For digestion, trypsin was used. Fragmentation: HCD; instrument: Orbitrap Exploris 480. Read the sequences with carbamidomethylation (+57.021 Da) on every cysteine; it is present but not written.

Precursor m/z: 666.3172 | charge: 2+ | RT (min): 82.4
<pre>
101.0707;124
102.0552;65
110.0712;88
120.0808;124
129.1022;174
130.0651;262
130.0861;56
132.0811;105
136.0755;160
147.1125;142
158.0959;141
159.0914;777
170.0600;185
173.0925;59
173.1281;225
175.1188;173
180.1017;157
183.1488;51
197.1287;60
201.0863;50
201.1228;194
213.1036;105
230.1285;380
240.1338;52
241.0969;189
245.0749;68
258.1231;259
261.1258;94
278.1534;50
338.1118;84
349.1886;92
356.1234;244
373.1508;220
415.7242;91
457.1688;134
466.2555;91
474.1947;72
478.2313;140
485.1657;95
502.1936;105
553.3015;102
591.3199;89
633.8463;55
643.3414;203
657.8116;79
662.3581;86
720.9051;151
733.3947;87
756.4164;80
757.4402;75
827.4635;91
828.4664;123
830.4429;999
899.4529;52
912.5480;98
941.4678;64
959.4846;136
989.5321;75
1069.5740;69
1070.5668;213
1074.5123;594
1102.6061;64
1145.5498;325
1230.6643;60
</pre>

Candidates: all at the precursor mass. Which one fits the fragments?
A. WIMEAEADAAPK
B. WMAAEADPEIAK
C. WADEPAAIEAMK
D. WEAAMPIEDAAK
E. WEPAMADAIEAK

C. Matches among the b and y ions: 2 for A, 2 for B, 15 for C, 2 for D and 2 for E.

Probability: 0.99
Fragment assignments: [(147.1125, "y1"), (278.1534, "y2"), (349.1886, "y3"), (478.2313, "y4"), (591.3199, "y5"), (662.3581, "y6"), (733.3947, "y7"), (830.4429, "y8"), (415.7242, "y8++"), (959.4846, "y9"), (1074.5123, "y10"), (1145.5498, "y11"), (258.1231, "b2"), (373.1508, "b3"), (502.1936, "b4"), (129.1022, "y1-H2O"), (130.0861, "y1-NH3"), (261.1258, "y2-NH3"), (941.4678, "y9-H2O"), (230.1285, "a2"), (474.1947, "a4"), (657.8116, "precursor-NH3++"), (173.0925, "internal EA-CO"), (201.0863, "internal EA"), (240.1338, "internal PAA"), (245.0749, "internal DE"), (553.3015, "internal PAAIEA"), (102.0552, "Imm-E"), (159.0914, "Imm-W")]